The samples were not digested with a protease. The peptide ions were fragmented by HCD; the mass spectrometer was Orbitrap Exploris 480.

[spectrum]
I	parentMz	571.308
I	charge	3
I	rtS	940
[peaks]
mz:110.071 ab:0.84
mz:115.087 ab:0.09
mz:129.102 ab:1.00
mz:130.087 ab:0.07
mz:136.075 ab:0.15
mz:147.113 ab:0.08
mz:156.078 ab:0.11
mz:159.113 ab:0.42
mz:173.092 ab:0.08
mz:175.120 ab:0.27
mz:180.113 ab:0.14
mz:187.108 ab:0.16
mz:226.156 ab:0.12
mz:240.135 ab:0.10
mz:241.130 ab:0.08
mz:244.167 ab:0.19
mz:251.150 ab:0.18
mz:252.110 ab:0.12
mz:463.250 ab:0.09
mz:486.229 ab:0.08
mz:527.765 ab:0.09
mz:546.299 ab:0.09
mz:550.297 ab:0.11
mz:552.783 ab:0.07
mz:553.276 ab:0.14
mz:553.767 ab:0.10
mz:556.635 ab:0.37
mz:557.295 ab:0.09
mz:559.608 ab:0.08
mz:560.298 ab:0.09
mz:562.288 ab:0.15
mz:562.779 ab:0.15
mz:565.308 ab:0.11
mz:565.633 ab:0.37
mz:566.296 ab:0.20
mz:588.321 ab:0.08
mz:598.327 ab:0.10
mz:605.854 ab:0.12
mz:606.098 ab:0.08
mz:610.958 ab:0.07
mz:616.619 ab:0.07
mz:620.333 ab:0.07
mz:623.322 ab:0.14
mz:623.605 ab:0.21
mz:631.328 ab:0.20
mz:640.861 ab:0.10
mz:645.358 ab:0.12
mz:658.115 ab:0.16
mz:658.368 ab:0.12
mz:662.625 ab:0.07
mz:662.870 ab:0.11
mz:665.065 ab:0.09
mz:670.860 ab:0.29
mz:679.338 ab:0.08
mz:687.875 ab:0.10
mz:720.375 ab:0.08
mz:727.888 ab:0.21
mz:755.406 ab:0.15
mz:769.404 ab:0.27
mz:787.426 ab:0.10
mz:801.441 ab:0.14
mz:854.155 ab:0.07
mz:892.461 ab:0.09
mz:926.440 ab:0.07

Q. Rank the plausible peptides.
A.
#1 TRNPQTARQAHLYR (prob. 0.99)

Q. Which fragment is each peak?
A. immonium H = 110.071, precursor-NH3^3 = 565.633, y11^2 = 670.860, y1 = 175.120, b7 = 769.404, y12^2 = 727.888, b11^2 = 631.328, immonium Y = 136.075, precursor-H2O^3 = 565.308, b12^2 = 687.875, y6 = 787.426, b8^2 = 463.250, b2-NH3 = 241.130, y4 = 588.321

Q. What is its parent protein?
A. Pyruvate kinase PKM (PKM, P14618, Homo sapiens), residues 454 to 467.